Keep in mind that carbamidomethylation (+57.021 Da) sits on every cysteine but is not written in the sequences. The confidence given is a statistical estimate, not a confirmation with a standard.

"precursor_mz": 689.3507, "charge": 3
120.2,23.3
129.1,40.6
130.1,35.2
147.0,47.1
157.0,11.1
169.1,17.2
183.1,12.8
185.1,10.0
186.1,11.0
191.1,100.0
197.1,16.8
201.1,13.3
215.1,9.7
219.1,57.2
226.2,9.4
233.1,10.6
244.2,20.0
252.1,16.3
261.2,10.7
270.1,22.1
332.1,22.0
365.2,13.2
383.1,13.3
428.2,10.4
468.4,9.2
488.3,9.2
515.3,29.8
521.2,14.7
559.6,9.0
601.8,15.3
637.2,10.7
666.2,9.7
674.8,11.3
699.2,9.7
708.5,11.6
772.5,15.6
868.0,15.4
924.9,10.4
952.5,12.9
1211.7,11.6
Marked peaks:
mz,ion
147.0,y1 +Q
252.1,y5++
1211.7,y11
674.8,y12++ +H
521.2,y14+++ +PD
924.9,y17++ +LSS
219.1,b2 +AF
129.1,y1-H2O
201.1,b2-H2O
488.3,b5-H2O
191.1,a2
332.1,y3 or b3
428.2,y4-H2O or b8++
868.0,y16++ or b16++
120.2,imm F
Proposed peptides:
1) AFLSSPDHLNRPIN(+0.98)GNGKQ, probability 0.40
2) AFLSSPDHLNRPINGN(+0.98)GKQ, probability 0.35
3) AFLSSPDHLN(+0.98)RPINGNGKQ, probability 0.05
The site of the modification is ambiguous.
Neutral mass: 2065.030 Da

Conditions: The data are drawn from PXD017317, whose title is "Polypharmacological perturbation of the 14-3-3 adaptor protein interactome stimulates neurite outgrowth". Taxon: Rattus norvegicus. Conditions of this sample: material: cortical neuron lysate; time: 7 days in vitro; extract: GST-14-3-3 epsilon pull-down. Digest: trypsin. Instrument for these spectra: Orbitrap Fusion. Fragment tolerance: 0.5 m/z.